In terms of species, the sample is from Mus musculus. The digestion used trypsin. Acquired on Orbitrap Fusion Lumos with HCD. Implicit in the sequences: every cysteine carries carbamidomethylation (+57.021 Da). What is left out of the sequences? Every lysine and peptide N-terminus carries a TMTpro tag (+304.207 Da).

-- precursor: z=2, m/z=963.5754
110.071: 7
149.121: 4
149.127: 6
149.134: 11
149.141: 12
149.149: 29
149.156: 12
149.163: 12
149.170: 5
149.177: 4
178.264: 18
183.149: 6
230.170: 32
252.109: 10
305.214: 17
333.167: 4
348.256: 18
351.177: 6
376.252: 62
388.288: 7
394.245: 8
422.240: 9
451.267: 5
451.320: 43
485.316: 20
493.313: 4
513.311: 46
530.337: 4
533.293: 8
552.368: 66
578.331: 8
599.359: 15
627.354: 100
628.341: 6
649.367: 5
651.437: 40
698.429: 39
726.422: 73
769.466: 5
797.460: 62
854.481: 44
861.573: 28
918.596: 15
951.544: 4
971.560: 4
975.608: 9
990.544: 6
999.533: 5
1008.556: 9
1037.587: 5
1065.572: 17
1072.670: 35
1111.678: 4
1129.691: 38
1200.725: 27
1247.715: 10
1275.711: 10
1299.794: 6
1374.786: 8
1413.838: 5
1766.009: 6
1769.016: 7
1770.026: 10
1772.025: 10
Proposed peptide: AHNVAGPGGPIVTK
Certainty: secure
Modifications: only the fixed ones | Monoisotopic mass: 1925.1344 Da | Backbone bonds with an ion: 12 of 13 | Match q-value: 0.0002 | Protein's organism: Mus musculus | Neutral mass: 1925.136 Da | Order not shown by the fragments: P10-I11
Fragment annotation:
immonium H	110.071
int HN	252.109
cleaved tag	305.214
a1	348.256
int HNV	351.177
b1	376.252
int PGGPI	422.240
y1	451.320
a2	485.316
b2	513.311
b9++	533.293
y2	552.368
a3	599.359
b3	627.354
y3	651.437
a4	698.429
b4	726.422
a5	769.466
b5	797.460
b6	854.481
y5	861.573
y6	918.596
y7	975.608
b8-H2O	990.544
b8	1008.556
a9	1037.587
b9	1065.572
y8	1072.670
y9-H2O	1111.678
y9	1129.691
y10	1200.725
a11	1247.715
b11	1275.711
y11	1299.794
b12	1374.786
y12	1413.838